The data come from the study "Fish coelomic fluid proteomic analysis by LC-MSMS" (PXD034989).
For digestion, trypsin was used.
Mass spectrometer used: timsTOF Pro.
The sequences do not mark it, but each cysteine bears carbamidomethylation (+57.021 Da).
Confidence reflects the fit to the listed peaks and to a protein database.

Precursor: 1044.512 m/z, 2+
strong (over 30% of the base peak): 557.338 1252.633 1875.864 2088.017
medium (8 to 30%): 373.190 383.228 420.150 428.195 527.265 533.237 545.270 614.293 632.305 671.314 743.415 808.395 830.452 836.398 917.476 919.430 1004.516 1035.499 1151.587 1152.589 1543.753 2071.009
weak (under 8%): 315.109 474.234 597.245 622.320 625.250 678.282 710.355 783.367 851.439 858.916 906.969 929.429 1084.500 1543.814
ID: LVCTASGFTFSSSWPSVVR
ID confidence: confident
Modified residues: only the fixed ones | Molecular formula: C94H142N24O28S | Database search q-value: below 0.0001 | Protein: Ig-like domain-containing protein (A0A8C1M3J9)
Fragment ions: {"b3": 373.190, "int PSVV": 383.228, "b4": 474.234, "b5-H2O": 527.265, "b5": 545.270, "y5": 557.338, "b6-H2O": 614.293, "b6": 632.305, "b7-H2O": 671.314, "y6": 743.415, "a8": 808.395, "y7": 830.452, "b8": 836.398, "y8": 917.476, "b9-H2O": 919.430, "y17-H2O++": 929.429, "y9": 1004.516, "p-H2O++": 1035.499, "b10": 1084.500, "y10": 1151.587, "y11": 1252.633, "y14": 1543.753, "y17": 1875.864, "p": 2088.017}